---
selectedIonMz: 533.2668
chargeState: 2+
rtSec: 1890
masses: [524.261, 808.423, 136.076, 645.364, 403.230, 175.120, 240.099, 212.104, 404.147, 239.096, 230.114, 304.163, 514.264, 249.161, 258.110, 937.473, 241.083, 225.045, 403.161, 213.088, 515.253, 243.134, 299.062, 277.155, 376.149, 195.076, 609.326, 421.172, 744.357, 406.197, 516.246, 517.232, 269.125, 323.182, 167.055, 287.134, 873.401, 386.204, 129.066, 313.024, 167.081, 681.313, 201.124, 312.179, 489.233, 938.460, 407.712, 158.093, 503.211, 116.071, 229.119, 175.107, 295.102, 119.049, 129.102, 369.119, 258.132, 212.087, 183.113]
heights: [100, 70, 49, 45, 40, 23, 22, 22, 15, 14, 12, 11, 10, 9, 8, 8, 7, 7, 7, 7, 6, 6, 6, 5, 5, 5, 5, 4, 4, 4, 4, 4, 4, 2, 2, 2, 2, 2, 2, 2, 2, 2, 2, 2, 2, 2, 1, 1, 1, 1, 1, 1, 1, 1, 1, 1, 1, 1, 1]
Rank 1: QEYLEVQ[Deamidated]R, confident, 99%
Calculated monoisotopic mass: 1064.5138 Da; Mass error: +4.9 ppm; Share of listed intensity explained: 83%; From protein: Hepatocyte growth factor-regulated tyrosine kinase substrate (HGS, O14964); Location: 522-529; Organism: Homo sapiens; Measured neutral mass: 1064.519 Da; Order not fixed by the main ion series: L4-E5
Ion assignments:
136.076,imm. Y
158.093,y(1)-NH3
175.120,y(1)
201.124,int(EV-CO)
229.119,int(EV)
230.114,a(2)
240.099,b(2)-H2O
241.083,b(2)-NH3
243.134,int(LE)
249.161,int(YL-CO)
258.110,b(2)
277.155,int(YL)
287.134,y(2)-NH3
304.163,y(2)
323.182,y(5)++
386.204,y(3)-NH3
403.161,b(3)-H2O
403.230,y(3)
404.147,b(3)-NH3
406.197,int(EYL)
421.172,b(3)
514.264,y(4)-H2O
515.253,y(4)-NH3
516.246,b(4)-H2O
517.232,b(4)-NH3
524.261,precursor-H2O++
645.364,y(5)
744.357,b(6)-H2O
808.423,y(6)
873.401,b(7)-H2O
937.473,y(7)

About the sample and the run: In terms of species, the sample is from Homo sapiens. Digestion enzyme: trypsin. Fragmentation was done with HCD.